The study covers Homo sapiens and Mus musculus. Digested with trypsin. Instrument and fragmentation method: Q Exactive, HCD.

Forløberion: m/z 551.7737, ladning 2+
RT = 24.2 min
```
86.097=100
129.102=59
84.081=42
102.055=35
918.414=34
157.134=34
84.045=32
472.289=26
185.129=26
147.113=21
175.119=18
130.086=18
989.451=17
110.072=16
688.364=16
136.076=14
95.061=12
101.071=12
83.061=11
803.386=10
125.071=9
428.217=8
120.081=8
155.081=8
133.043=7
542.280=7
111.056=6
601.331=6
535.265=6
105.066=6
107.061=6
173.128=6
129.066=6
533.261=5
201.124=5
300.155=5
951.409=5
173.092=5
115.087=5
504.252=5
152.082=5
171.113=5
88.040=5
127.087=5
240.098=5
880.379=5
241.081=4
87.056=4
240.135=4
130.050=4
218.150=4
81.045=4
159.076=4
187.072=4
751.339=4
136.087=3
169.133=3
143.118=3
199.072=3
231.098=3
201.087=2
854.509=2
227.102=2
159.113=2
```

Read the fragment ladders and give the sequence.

The uncharged mass of the precursor at m/z 551.7737 (2+) is 1101.533 Da.

y series, C-terminal end first, starting from the mass of water plus a proton (19.018):
y1 175.119: +156.101 = R
y 472.289: +297.170 = unidentified residues
y 601.331: +129.042 = E
y 688.364: +87.033 = S
y 803.386: +115.022 = D
y 918.414: +115.028 = D
y 989.451: +71.037 = A
From the end of the y ladder to the whole peptide (MH+): 113.09 = L/I

b ladder from the N-terminus, baseline proton = 1.007:
b2 185.129: +184.122 = possibly A + L/I
b3 300.155: +115.026 = D

These singly charged ions give only part of the sequence: LADDSE(297.170 Da)R. Each L may be isoleucine.

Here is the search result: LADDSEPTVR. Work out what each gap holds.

297.170 = PTV (calculated 297.169)
The whole peptide comes to 1101.530 Da, against 1101.533 measured.

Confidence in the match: 99%
Explained peaks: 84.05 E-H2O immonium | 86.10 L/I immonium | 88.04 D immonium | 102.06 E immonium | 157.13 a2 | 175.12 y1 | 185.13 b2 | 300.16 b3 | 472.29 y4 | 601.33 y5 | 688.36 y6 | 803.39 y7 | 918.41 y8 | 989.45 y9